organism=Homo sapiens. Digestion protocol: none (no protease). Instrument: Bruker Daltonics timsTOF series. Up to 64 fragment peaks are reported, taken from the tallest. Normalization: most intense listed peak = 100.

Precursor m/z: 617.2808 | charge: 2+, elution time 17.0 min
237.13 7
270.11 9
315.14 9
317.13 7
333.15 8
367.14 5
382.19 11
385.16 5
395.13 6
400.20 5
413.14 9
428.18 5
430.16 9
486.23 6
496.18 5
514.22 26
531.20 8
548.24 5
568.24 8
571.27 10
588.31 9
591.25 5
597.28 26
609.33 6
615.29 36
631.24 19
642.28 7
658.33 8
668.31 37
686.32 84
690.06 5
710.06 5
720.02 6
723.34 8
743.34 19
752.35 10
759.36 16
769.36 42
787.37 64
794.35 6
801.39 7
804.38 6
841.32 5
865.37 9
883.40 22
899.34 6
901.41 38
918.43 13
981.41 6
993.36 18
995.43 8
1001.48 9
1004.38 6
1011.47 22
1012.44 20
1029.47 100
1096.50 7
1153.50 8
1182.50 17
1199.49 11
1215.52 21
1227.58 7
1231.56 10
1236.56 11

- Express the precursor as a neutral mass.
  1232.547 Da, i.e. (m/z − 1.00728) × 2.

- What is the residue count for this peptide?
  10 residues.

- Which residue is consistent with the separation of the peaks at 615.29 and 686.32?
  Taking the difference yields 71.03, in agreement with alanine (A), residue mass 71.04.

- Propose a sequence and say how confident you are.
  HVYNTATNQW - 99%

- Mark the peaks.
  * 333.15 = y2 +QW
* 548.24 = y4 +TN
* 1096.50 = y9
* 237.13 = b2 +HV
* 400.20 = b3 +Y
* 615.29 = b5 +NT
* 686.32 = b6 +A
* 787.37 = b7 +T
* 901.41 = b8 +N
* 1029.47 = b9 +Q
* 315.14 = y2-18
* 430.16 = y3-17
* 382.19 = b3-18
* 597.28 = b5-18
* 668.31 = b6-18
* 769.36 = b7-18
* 883.40 = b8-18
* 1011.47 = b9-18
* 1012.44 = b9-17
* 658.33 = a6
* 1001.48 = a9